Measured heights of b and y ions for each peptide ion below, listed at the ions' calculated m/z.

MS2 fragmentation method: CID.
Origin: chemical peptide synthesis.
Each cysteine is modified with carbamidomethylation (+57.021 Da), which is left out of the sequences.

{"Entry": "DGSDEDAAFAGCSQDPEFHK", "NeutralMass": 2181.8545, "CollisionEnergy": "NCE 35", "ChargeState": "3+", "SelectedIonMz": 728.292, "peaks": [[216.12,1,"y3^2"],[260.09,3,"b3"],[284.17,2,"y2"],[329.17,7,"y5^2"],[375.11,3,"b4"],[386.68,2,"y6^2"],[431.24,3,"y3"],[494.23,4,"y8^2"],[504.16,6,"b5"],[560.28,4,"y4"],[574.25,5,"y9^2"],[602.76,23,"y10^2"],[619.18,7,"b6"],[638.27,45,"y11^2"],[657.34,16,"y5"],[690.22,17,"b7"],[711.81,38,"y12^2"],[747.33,58,"y13^2"],[761.26,5,"b8"],[772.36,5,"y6"],[782.85,46,"y14^2"],[840.36,100,"y15^2"],[900.42,3,"y7"],[904.88,59,"y16^2"],[908.33,6,"b9"],[962.39,99,"y17^2"],[979.36,4,"b10"],[987.45,4,"y8"],[1005.91,40,"y18^2"],[1018.88,8,"b19^2"],[1034.42,2,"y19^2"],[1036.39,1,"b11"],[1147.48,3,"y9"],[1196.42,1,"b12"],[1204.51,2,"y10"],[1275.54,1,"y11"],[1283.45,1,"b13"],[1411.51,1,"b14"],[1493.65,1,"y13"],[1526.53,1,"b15"]]}

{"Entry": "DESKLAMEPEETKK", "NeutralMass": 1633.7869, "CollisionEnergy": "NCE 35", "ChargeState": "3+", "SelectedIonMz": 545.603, "peaks": [[188.63,1,"y3^2"],[245.08,16,"b2"],[253.15,1,"y4^2"],[275.21,1,"y2"],[287.15,1,"b5^2"],[317.67,1,"y5^2"],[332.11,3,"b3"],[366.20,74,"y6^2"],[376.26,5,"y3"],[388.19,3,"b7^2"],[430.72,3,"y7^2"],[452.71,7,"b8^2"],[460.20,3,"b4"],[496.24,9,"y8^2"],[501.23,34,"b9^2"],[505.30,11,"y4"],[573.29,7,"b5"],[588.30,7,"y10^2"],[630.28,3,"b11^2"],[634.34,10,"y5"],[644.33,17,"b6"],[652.35,8,"y11^2"],[680.80,1,"b12^2"],[695.87,100,"y12^2"],[731.39,92,"y6"],[744.85,5,"b13^2"],[760.39,2,"y13^2"],[775.37,21,"b7"],[860.44,6,"y7"],[904.41,26,"b8"],[991.48,1,"y8"],[1001.46,1,"b9"],[1062.51,1,"y9"],[1130.50,1,"b10"],[1175.60,1,"y10"],[1259.55,1,"b11"],[1360.59,1,"b12"]]}

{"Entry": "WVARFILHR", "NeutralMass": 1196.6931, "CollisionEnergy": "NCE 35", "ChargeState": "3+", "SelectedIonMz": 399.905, "peaks": [[156.59,1,"y2^2"],[175.12,5,"y1"],[213.13,4,"y3^2"],[257.15,1,"b4^2"],[286.15,10,"b2"],[312.18,7,"y2"],[330.68,1,"b5^2"],[343.21,1,"y5^2"],[357.19,1,"b3"],[387.23,7,"b6^2"],[421.26,3,"y6^2"],[425.26,13,"y3"],[443.77,1,"b7^2"],[456.78,100,"y7^2"],[506.31,55,"y8^2"],[512.30,2,"b8^2"],[513.29,4,"b4"],[538.35,1,"y4"],[660.36,1,"b5"],[685.41,1,"y5"],[773.45,1,"b6"],[886.53,1,"b7"]]}

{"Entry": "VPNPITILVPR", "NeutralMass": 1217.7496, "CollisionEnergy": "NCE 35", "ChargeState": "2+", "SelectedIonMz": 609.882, "peaks": [[175.12,1,"y1"],[197.13,4,"b2"],[272.17,18,"y2"],[299.21,1,"y5^2"],[311.17,11,"b3"],[349.73,1,"y6^2"],[371.24,24,"y3"],[406.27,1,"y7^2"],[408.22,3,"b4"],[454.80,20,"y8^2"],[484.32,32,"y4"],[511.82,23,"y9^2"],[521.31,10,"b5"],[560.35,100,"y10^2"],[597.41,20,"y5"],[622.36,1,"b6"],[698.46,46,"y6"],[735.44,3,"b7"],[811.54,9,"y7"],[848.52,7,"b8"],[908.59,95,"y8"],[947.59,5,"b9"],[1022.64,26,"y9"],[1044.65,1,"b10"],[1119.69,1,"y10"]]}

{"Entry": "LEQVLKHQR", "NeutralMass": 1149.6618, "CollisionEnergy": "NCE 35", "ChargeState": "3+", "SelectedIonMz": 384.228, "peaks": [[152.09,2,"y2^2"],[175.12,2,"y1"],[220.62,9,"y3^2"],[243.13,30,"b2"],[284.67,5,"y4^2"],[303.18,5,"y2"],[341.21,9,"y5^2"],[356.22,2,"b6^2"],[371.19,4,"b3"],[390.75,5,"y6^2"],[424.75,1,"b7^2"],[440.24,18,"y3"],[454.77,100,"y7^2"],[470.26,3,"b4"],[488.78,1,"b8^2"],[519.30,53,"y8^2"],[568.33,3,"y4"],[583.34,3,"b5"],[681.42,2,"y5"],[711.44,1,"b6"],[780.48,1,"y6"],[848.50,1,"b7"]]}

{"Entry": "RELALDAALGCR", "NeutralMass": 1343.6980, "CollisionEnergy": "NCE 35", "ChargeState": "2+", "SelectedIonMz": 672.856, "peaks": [[286.15,2,"b2"],[324.17,1,"y6^2"],[335.15,1,"y2"],[349.70,1,"b6^2"],[385.21,1,"b7^2"],[392.17,2,"y3"],[399.24,1,"b3"],[420.73,1,"b8^2"],[438.22,1,"y8^2"],[470.27,3,"b4"],[477.27,1,"b9^2"],[505.26,2,"y4"],[576.29,3,"y5"],[583.36,6,"b5"],[594.81,1,"y11^2"],[647.33,100,"y6"],[698.38,83,"b6"],[762.36,7,"y7"],[769.42,5,"b7"],[840.46,11,"b8"],[875.44,4,"y8"],[946.48,5,"y9"],[953.54,11,"b9"],[1010.56,5,"b10"],[1059.56,10,"y10"],[1170.59,6,"b11"],[1188.60,10,"y11"]]}

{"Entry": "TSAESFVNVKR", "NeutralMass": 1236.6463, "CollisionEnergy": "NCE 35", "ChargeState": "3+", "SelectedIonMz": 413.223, "peaks": [[152.11,1,"y2^2"],[175.12,2,"y1"],[189.09,8,"b2"],[258.67,1,"y4^2"],[260.12,1,"b3"],[303.21,1,"y2"],[308.20,1,"y5^2"],[381.73,2,"y6^2"],[389.17,1,"b4"],[425.25,10,"y7^2"],[476.20,1,"b5"],[489.77,11,"y8^2"],[516.33,2,"y4"],[525.29,100,"y9^2"],[532.27,1,"b10^2"],[568.81,19,"y10^2"],[615.39,1,"y5"],[623.27,1,"b6"],[722.34,1,"b7"],[762.46,1,"y6"],[836.38,1,"b8"],[849.49,1,"y7"],[935.45,1,"b9"],[978.54,1,"y8"]]}

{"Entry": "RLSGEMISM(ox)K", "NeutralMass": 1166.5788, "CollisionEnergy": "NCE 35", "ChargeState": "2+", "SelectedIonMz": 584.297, "peaks": [[270.19,2,"b2"],[272.15,1,"b5^2"],[294.15,11,"y2"],[357.22,2,"b3"],[381.18,37,"y3"],[394.21,3,"b7^2"],[406.19,1,"y7^2"],[414.25,2,"b4"],[437.73,4,"b8^2"],[449.70,1,"y8^2"],[494.26,10,"y4"],[506.25,2,"y9^2"],[511.24,2,"b9^2"],[543.29,100,"b5"],[625.30,22,"y5"],[674.33,32,"b6"],[754.35,1,"y6"],[787.41,99,"b7"],[811.37,2,"y7"],[874.45,47,"b8"],[898.40,3,"y8"],[1011.48,6,"y9"],[1021.48,37,"b9"]]}

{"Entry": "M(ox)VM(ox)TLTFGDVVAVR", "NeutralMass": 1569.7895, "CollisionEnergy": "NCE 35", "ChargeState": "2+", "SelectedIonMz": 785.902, "peaks": [[247.11,3,"b2"],[274.19,5,"y2"],[345.22,18,"y3"],[358.21,1,"y7^2"],[394.15,7,"b3"],[444.29,15,"y4"],[482.27,1,"y9^2"],[495.19,6,"b4"],[543.36,8,"y5"],[589.33,1,"y11^2"],[608.28,21,"b5"],[658.39,9,"y6"],[662.85,7,"y12^2"],[709.33,15,"b6"],[712.38,2,"y13^2"],[715.41,41,"y7"],[856.39,9,"b7"],[862.48,38,"y8"],[913.42,5,"b8"],[963.53,100,"y9"],[1028.44,3,"b9"],[1076.61,10,"y10"],[1127.51,7,"b10"],[1177.66,16,"y11"],[1226.58,15,"b11"],[1297.62,4,"b12"],[1324.69,12,"y12"],[1396.69,15,"b13"],[1423.76,1,"y13"]]}